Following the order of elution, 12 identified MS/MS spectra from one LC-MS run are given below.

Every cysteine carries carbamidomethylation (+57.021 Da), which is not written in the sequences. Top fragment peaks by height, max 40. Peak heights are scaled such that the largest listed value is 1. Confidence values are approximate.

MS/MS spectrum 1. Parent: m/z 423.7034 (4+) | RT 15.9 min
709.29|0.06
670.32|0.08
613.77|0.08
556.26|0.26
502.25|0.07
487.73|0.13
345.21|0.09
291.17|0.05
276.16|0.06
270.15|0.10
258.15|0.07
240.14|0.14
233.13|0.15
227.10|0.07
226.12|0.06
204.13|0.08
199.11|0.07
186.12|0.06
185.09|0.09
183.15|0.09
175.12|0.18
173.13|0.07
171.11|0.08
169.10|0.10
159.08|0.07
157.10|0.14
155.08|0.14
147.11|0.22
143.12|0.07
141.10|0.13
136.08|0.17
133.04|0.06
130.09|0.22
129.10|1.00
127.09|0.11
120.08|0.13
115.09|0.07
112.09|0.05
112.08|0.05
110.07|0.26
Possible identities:
#1 APSPIDHPRAEECGR (confidence 90%)
What each peak is:
m/z 110.07: immonium H
m/z 112.09: immonium R-17
m/z 133.04: immonium C(cam)
m/z 141.10: a(2)
m/z 169.10: b(2)
m/z 175.12: y(1)
m/z 487.73: y(8)^2+
m/z 556.26: y(9)^2+
m/z 613.77: y(10)^2+
m/z 670.32: y(11)^2+

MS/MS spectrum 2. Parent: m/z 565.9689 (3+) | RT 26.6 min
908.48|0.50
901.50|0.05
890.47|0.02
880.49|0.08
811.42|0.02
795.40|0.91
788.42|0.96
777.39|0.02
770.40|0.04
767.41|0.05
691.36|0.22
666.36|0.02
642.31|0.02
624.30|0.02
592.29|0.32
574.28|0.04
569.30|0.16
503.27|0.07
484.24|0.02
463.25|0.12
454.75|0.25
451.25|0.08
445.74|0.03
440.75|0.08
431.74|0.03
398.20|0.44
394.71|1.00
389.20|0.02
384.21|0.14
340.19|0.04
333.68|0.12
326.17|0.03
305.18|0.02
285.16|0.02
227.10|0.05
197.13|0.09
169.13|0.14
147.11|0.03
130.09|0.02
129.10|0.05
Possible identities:
#1 PVRSEPELPVEGTSAK (confidence 99%)
What each peak is:
m/z 129.10: y(1)-18
m/z 130.09: y(1)-17
m/z 147.11: y(1)
m/z 169.13: a(2)
m/z 197.13: b(2)
m/z 227.10: int(EP)
m/z 285.16: b(5)^2+
m/z 305.18: y(3)
m/z 326.17: int(PVE)
m/z 333.68: b(6)^2+
m/z 340.19: int(PEL)
m/z 394.71: y(8)^2+
m/z 398.20: b(7)^2+
m/z 445.74: b(8)-18^2+
m/z 451.25: y(9)^2+
m/z 454.75: b(8)^2+
m/z 463.25: y(5)
m/z 484.24: int(PVEGT)
m/z 503.27: b(9)^2+
m/z 569.30: b(5)
m/z 574.28: y(6)-18
m/z 592.29: y(6)
m/z 666.36: b(6)
m/z 691.36: y(7)
m/z 767.41: a(7)
m/z 770.40: y(8)-18
m/z 777.39: b(7)-18
m/z 788.42: y(8)
m/z 795.40: b(7)
m/z 880.49: a(8)
m/z 890.47: b(8)-18
m/z 901.50: y(9)
m/z 908.48: b(8)

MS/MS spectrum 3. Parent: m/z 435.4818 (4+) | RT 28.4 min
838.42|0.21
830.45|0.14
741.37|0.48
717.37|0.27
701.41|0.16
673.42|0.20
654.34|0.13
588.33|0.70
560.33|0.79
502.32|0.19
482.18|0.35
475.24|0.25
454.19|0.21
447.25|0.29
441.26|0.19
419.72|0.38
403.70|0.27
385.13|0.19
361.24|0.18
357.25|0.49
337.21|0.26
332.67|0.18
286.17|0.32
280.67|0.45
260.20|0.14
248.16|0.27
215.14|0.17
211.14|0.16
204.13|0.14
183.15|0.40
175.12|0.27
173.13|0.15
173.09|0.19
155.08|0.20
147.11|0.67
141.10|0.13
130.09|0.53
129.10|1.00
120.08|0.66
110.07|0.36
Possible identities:
#1 LNRGFLEAPSCHPIK (confidence 99%)
What each peak is:
m/z 110.07: immonium H
m/z 120.08: immonium F
m/z 129.10: y(1)-18
m/z 130.09: y(1)-17
m/z 147.11: y(1)
m/z 183.15: int(PI-28)
m/z 211.14: int(PI)
m/z 260.20: y(2)
m/z 357.25: y(3)
m/z 385.13: int(SCH)
m/z 419.72: y(7)^2+
m/z 441.26: b(4)
m/z 475.24: int(NRGF)
m/z 482.18: int(PSCH)
m/z 560.33: a(5)
m/z 588.33: b(5)
m/z 654.34: y(5)
m/z 673.42: a(6)
m/z 701.41: b(6)
m/z 741.37: y(6)
m/z 830.45: b(7)
m/z 838.42: y(7)

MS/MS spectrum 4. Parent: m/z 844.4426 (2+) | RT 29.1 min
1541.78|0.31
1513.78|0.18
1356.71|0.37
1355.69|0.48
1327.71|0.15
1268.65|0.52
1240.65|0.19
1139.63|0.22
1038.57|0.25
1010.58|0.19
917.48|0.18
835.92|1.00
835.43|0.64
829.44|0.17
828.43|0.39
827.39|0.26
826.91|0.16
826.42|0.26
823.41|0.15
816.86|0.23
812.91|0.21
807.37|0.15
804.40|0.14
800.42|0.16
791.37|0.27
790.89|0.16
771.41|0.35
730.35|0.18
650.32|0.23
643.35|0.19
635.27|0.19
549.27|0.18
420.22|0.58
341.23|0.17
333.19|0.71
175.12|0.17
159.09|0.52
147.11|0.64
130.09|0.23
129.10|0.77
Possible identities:
#1 AIRGSASQGPLTESWK (confidence 99%)
What each peak is:
m/z 129.10: y(1)-18
m/z 130.09: y(1)-17
m/z 147.11: y(1)
m/z 159.09: immonium W
m/z 333.19: y(2)
m/z 341.23: b(3)
m/z 420.22: y(3)
m/z 549.27: y(4)
m/z 643.35: b(7)
m/z 650.32: y(5)
m/z 771.41: b(8)
m/z 800.42: y(15)-17^2+
m/z 828.43: b(9)
m/z 835.43: prec-18^2+
m/z 835.92: prec-17^2+
m/z 917.48: y(8)
m/z 1010.58: a(11)
m/z 1038.57: b(11)
m/z 1139.63: b(12)
m/z 1268.65: b(13)
m/z 1355.69: b(14)
m/z 1513.78: a(15)
m/z 1541.78: b(15)

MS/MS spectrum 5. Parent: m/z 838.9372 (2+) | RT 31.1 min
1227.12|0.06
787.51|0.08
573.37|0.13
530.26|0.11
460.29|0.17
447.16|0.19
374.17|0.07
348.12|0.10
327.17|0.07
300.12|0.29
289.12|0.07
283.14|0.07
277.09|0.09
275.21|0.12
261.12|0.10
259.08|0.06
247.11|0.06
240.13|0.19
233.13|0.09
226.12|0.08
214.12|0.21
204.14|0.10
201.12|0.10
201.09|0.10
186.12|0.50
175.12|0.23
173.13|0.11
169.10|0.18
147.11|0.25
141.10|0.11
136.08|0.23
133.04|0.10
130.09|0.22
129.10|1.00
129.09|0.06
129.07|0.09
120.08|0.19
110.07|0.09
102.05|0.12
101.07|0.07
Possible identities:
#1 NVSCSINDTLLGQKK (confidence 90%)
What each peak is:
m/z 101.07: immonium Q
m/z 129.10: y(1)-18
m/z 130.09: y(1)-17
m/z 133.04: immonium C(cam)
m/z 147.11: y(1)
m/z 186.12: a(2)
m/z 214.12: b(2)
m/z 275.21: y(2)
m/z 283.14: b(3)-18
m/z 460.29: y(4)
m/z 573.37: y(5)
m/z 787.51: y(7)

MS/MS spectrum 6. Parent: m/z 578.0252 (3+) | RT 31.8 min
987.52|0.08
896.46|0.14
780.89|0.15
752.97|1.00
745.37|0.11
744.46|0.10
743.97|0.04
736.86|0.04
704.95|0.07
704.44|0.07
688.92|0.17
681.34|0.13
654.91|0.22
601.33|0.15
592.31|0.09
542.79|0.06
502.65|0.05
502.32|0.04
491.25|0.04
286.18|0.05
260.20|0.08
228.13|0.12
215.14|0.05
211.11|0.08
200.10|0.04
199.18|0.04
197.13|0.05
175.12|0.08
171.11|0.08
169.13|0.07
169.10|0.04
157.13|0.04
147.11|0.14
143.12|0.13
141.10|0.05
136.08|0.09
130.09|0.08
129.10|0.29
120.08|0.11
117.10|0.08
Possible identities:
#1 VQPVAIVRPLERQVK (confidence 90%)
What each peak is:
m/z 129.10: y(1)-18
m/z 130.09: y(1)-17
m/z 143.12: int(VA-28)
m/z 147.11: y(1)
m/z 169.13: int(PV-28)
m/z 171.11: int(VA)
m/z 197.13: int(PV)
m/z 211.11: b(2)-17
m/z 228.13: b(2)
m/z 502.32: y(13)^3+
m/z 502.65: y(13)^3+ M+1
m/z 654.91: y(11)^2+
m/z 704.44: y(12)^2+
m/z 704.95: y(12)^2+ M+1
m/z 744.46: y(13)-17^2+
m/z 752.97: y(13)^2+

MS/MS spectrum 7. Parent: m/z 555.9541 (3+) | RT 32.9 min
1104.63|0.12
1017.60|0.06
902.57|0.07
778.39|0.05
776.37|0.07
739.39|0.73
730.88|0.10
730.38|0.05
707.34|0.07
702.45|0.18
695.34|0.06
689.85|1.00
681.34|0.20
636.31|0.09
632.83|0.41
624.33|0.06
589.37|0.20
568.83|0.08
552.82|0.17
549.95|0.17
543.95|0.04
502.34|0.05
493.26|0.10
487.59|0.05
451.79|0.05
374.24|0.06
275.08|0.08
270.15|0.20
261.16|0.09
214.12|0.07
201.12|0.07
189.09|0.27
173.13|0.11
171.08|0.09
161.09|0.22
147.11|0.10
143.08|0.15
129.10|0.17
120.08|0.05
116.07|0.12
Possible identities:
#1 STVNCSDSLLSKLNK (confidence 99%)
What each peak is:
m/z 129.10: y(1)-18
m/z 147.11: y(1)
m/z 161.09: a(2)
m/z 171.08: b(2)-18
m/z 173.13: int(TV-28)
m/z 189.09: b(2)
m/z 201.12: int(TV)
m/z 214.12: int(VN)
m/z 261.16: y(2)
m/z 270.15: b(3)-18
m/z 275.08: int(NC)
m/z 374.24: y(3)
m/z 451.79: y(8)^2+
m/z 493.26: y(13)^3+
m/z 502.34: y(4)
m/z 549.95: prec-18^3+
m/z 552.82: y(10)^2+
m/z 589.37: y(5)
m/z 632.83: y(11)^2+
m/z 681.34: y(12)-17^2+
m/z 689.85: y(12)^2+
m/z 702.45: y(6)
m/z 730.38: y(13)-18^2+
m/z 730.88: y(13)-17^2+
m/z 739.39: y(13)^2+
m/z 902.57: y(8)
m/z 1017.60: y(9)
m/z 1104.63: y(10)

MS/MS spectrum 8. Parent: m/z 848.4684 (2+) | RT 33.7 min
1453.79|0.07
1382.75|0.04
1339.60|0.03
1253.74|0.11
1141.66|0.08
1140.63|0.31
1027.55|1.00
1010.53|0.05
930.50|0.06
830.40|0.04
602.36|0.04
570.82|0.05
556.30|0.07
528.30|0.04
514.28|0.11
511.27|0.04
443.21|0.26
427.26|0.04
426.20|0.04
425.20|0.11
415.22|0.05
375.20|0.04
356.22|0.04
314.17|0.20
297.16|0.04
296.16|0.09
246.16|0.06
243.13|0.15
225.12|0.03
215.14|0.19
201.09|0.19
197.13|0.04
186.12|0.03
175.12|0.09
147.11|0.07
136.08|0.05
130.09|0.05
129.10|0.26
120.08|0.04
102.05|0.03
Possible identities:
#1 EIAEILPAQEKVEAR (confidence 99%)
What each peak is:
m/z 102.05: a(1)
m/z 175.12: y(1)
m/z 201.09: int(AE)
m/z 215.14: a(2)
m/z 225.12: b(2)-18
m/z 243.13: b(2)
m/z 246.16: y(2)
m/z 296.16: b(3)-18
m/z 297.16: int(PAQ)
m/z 314.17: b(3)
m/z 356.22: int(EIL)
m/z 375.20: y(3)
m/z 415.22: a(4)
m/z 425.20: b(4)-18
m/z 426.20: int(PAQE)
m/z 427.26: int(IAEI)
m/z 443.21: b(4)
m/z 514.28: y(9)^2+
m/z 528.30: a(5)
m/z 556.30: b(5)
m/z 570.82: y(10)^2+
m/z 602.36: y(5)
m/z 930.50: y(8)
m/z 1010.53: y(9)-17
m/z 1027.55: y(9)
m/z 1140.63: y(10)
m/z 1253.74: y(11)
m/z 1382.75: y(12)
m/z 1453.79: y(13)

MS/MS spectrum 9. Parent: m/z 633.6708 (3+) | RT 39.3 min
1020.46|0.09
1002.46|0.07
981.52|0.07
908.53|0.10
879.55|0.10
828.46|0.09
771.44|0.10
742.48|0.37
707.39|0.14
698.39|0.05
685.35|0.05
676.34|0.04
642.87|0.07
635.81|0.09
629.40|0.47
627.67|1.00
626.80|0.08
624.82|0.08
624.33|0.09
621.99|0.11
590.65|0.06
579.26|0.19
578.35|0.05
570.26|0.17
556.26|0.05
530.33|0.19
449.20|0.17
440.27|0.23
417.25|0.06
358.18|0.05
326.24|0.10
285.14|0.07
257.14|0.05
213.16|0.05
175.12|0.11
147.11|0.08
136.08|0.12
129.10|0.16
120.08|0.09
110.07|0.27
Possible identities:
#1 ENNKEELYHLVILER (confidence 99%)
What each peak is:
m/z 110.07: immonium H
m/z 136.08: immonium Y
m/z 175.12: y(1)
m/z 213.16: int(LV)
m/z 326.24: int(LVI)
m/z 417.25: y(3)
m/z 440.27: y(7)^2+
m/z 530.33: y(4)
m/z 570.26: b(9)-18^2+
m/z 578.35: y(9)^2+
m/z 579.26: b(9)^2+
m/z 590.65: y(14)^3+
m/z 626.80: b(10)-18^2+
m/z 627.67: prec-18^3+
m/z 629.40: y(5)
m/z 635.81: b(10)^2+
m/z 642.87: y(10)^2+
m/z 676.34: b(11)-18^2+
m/z 685.35: b(11)^2+
m/z 698.39: y(11)-18^2+
m/z 707.39: y(11)^2+
m/z 742.48: y(6)
m/z 771.44: y(12)^2+
m/z 828.46: y(13)^2+
m/z 879.55: y(7)
m/z 1002.46: b(8)-18
m/z 1020.46: b(8)

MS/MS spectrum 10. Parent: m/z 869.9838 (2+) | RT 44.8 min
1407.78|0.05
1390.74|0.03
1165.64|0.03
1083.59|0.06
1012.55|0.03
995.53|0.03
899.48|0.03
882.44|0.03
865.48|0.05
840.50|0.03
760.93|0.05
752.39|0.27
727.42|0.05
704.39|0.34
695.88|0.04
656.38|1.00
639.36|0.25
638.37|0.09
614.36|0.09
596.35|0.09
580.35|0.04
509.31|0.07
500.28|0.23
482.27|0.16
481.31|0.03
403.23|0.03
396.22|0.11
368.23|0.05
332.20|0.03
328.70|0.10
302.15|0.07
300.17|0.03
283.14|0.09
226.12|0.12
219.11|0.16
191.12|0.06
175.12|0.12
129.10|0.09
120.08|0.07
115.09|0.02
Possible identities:
#1 FALPQGLLAGDPRVER (confidence 90%)
What each peak is:
m/z 120.08: immonium F
m/z 175.12: y(1)
m/z 191.12: a(2)
m/z 219.11: b(2)
m/z 226.12: int(PQ)
m/z 283.14: int(PQG)
m/z 332.20: b(3)
m/z 396.22: int(LPQG)
m/z 403.23: y(3)
m/z 482.27: int(PRVE)
m/z 509.31: int(PQGLL)
m/z 580.35: int(PQGLLA)
m/z 638.37: y(5)-18
m/z 639.36: y(5)-17
m/z 656.38: y(5)
m/z 695.88: y(13)-17^2+
m/z 704.39: y(13)^2+
m/z 727.42: b(7)
m/z 760.93: y(14)^2+
m/z 840.50: b(8)
m/z 882.44: y(8)-17
m/z 899.48: y(8)
m/z 995.53: y(9)-17
m/z 1012.55: y(9)
m/z 1083.59: b(11)
m/z 1165.64: y(11)-17
m/z 1390.74: y(13)-17
m/z 1407.78: y(13)

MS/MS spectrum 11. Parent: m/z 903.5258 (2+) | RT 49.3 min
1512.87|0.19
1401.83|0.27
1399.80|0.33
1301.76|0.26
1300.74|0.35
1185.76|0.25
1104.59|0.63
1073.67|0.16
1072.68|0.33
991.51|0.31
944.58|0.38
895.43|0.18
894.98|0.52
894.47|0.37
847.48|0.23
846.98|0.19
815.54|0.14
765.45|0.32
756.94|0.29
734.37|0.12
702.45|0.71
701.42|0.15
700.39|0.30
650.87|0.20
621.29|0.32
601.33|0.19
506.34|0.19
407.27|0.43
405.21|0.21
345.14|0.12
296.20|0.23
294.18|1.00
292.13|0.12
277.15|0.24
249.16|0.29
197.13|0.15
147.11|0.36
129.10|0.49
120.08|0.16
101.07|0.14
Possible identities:
#1 LYQTDLKEIPVVIFK (confidence 99%)
What each peak is:
m/z 101.07: immonium Q
m/z 120.08: immonium F
m/z 129.10: y(1)-18
m/z 147.11: y(1)
m/z 197.13: int(PV)
m/z 249.16: a(2)
m/z 277.15: b(2)
m/z 292.13: int(YQ)
m/z 294.18: y(2)
m/z 296.20: int(PVV)
m/z 345.14: int(QTD)
m/z 405.21: b(3)
m/z 407.27: y(3)
m/z 506.34: y(4)
m/z 601.33: b(10)^2+
m/z 621.29: b(5)
m/z 650.87: b(11)^2+
m/z 700.39: b(12)^2+
m/z 701.42: y(12)^2+
m/z 702.45: y(6)
m/z 734.37: b(6)
m/z 756.94: b(13)^2+
m/z 765.45: y(13)^2+
m/z 815.54: y(7)
m/z 846.98: y(14)^2+
m/z 847.48: y(14)^2+ M+1
m/z 944.58: y(8)
m/z 991.51: b(8)
m/z 1072.68: y(9)
m/z 1104.59: b(9)
m/z 1185.76: y(10)
m/z 1300.74: b(11)
m/z 1399.80: b(12)
m/z 1401.83: y(12)
m/z 1512.87: b(13)

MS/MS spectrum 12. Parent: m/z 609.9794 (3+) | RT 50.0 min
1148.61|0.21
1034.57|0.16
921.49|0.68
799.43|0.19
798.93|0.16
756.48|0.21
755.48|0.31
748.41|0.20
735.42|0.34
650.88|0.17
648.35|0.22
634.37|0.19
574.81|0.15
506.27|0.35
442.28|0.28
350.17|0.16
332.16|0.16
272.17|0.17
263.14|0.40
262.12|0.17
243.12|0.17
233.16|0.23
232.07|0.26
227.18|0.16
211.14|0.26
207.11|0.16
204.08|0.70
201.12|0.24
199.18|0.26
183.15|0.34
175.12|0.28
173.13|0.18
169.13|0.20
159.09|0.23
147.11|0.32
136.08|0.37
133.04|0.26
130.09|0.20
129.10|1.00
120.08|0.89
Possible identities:
#1 CATSLFNIWTKYAPR (confidence 99%)
What each peak is:
m/z 120.08: immonium F
m/z 133.04: a(1)
m/z 136.08: immonium Y
m/z 159.09: immonium W
m/z 173.13: int(SL-28)
m/z 175.12: y(1)
m/z 201.12: int(SL)
m/z 204.08: a(2)
m/z 232.07: b(2)
m/z 262.12: int(FN)
m/z 272.17: y(2)
m/z 332.16: int(YAP)
m/z 506.27: y(4)
m/z 574.81: y(9)^2+
m/z 634.37: y(5)
m/z 648.35: y(10)^2+
m/z 735.42: y(6)
m/z 748.41: y(12)^2+
m/z 798.93: y(13)^2+
m/z 799.43: y(13)^2+ M+1
m/z 921.49: y(7)
m/z 1034.57: y(8)
m/z 1148.61: y(9)

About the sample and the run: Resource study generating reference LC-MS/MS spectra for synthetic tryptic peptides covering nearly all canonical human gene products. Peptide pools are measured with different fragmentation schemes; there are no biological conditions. Sample conditions: run type: standard. How were the ions fragmented? By HCD. Source: synthetic peptides.